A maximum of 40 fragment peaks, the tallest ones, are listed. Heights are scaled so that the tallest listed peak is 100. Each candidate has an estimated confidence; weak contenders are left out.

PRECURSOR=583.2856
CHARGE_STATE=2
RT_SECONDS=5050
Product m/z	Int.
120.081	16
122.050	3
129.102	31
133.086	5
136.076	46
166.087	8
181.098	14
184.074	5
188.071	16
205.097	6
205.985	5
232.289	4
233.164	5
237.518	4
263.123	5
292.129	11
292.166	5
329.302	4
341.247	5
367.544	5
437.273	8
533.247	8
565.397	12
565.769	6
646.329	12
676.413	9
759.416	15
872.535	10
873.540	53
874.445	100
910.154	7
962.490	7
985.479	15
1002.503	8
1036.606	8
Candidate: YQDLIDRGW
Estimated probability: 0.99
Monoisotopic mass: 1164.5564 Da; Precursor error: +0.2 ppm; Intensity explained: 46%; Bonds covered: 6 of 8; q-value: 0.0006; Species: Homo sapiens; Precursor neutral mass: 1164.557 Da
Labelled peaks: 136.076 [immonium Y]; 205.097 [y1]; 292.129 [b2]; 533.247 [y4]; 646.329 [y5]; 759.416 [y6]; 874.445 [y7]; 985.479 [y8-NH3]; 1002.503 [y8]

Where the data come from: In terms of species, the sample is from Homo sapiens. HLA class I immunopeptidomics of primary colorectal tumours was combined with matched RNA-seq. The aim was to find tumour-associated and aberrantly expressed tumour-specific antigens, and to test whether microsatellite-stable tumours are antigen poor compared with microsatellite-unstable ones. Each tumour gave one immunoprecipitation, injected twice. Sample conditions: material: primary tumor tissue (colon); clinical group: mucinous adenocarcinoma; extract: HLA class I peptides (W6/32 immunoprecipitation). Sample preparation did not include digestion with a protease. Measurements were performed with Orbitrap Ascend as the instrument.